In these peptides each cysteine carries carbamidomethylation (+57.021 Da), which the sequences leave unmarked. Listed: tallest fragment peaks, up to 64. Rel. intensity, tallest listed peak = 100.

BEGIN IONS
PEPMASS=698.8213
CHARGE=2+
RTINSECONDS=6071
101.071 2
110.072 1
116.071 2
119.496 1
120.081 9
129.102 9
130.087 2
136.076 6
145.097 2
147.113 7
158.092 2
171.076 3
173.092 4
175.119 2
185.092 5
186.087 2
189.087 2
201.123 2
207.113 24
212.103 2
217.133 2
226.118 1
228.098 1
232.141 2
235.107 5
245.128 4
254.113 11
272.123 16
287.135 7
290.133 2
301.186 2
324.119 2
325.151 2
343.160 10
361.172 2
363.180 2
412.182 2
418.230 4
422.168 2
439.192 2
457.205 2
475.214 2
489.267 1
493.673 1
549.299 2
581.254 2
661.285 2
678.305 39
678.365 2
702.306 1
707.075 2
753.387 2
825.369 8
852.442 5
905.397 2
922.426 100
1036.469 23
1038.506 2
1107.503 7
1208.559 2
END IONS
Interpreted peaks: y1 at 175.119, y2 at 232.141, y3 at 363.180, y5 at 581.254, y6 at 678.305, y7 at 825.369, y8 at 922.426, y9 at 1036.469, y10 at 1107.503, y11 at 1208.559, b2 at 189.087, b3 at 290.133, b4 at 361.172, b5 at 475.214, y1-NH3 at 158.092, y6-NH3 at 661.285, y8-NH3 at 905.397, b2-H2O at 171.076, b3-H2O at 272.123, b4-H2O at 343.160, b5-H2O at 457.205, b7-NH3 at 702.306, TA-CO internal at 145.097, TA internal at 173.092, PS internal at 185.092, AN internal at 186.087, NP internal at 212.103, PF-CO internal at 217.133, PF internal at 245.128, TAN internal at 287.135, imm F at 120.081
What it could be:
  STTANPFPSMMGR | 99%
Elemental formula: C58H93N17O19S2
Calculated mass: 1395.6275 Da
Mass error: +0.4 ppm
Explained intensity: 72%
Backbone bonds with an ion: 10 of 12
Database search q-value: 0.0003
Order not shown by the fragments: S1-T2, S9-M10

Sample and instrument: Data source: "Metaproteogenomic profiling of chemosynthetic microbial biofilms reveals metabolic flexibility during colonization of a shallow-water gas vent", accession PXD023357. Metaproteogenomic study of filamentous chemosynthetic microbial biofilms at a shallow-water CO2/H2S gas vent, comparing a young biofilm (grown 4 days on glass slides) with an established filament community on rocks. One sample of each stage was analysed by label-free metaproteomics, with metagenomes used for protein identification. Sample details: organism: microbial mat metagenome (Epsilon- and Gammaproteobacteria); material: filamentous microbial biofilm; setting: shallow-water marine gas vent, about 3 m depth; extract: total protein, Laemmli buffer and urea, in-gel trypsin digest; method: label-free nanoLC-MS/MS, C18, Q Exactive HF, data-dependent acquisition. Proteolytic enzyme: trypsin.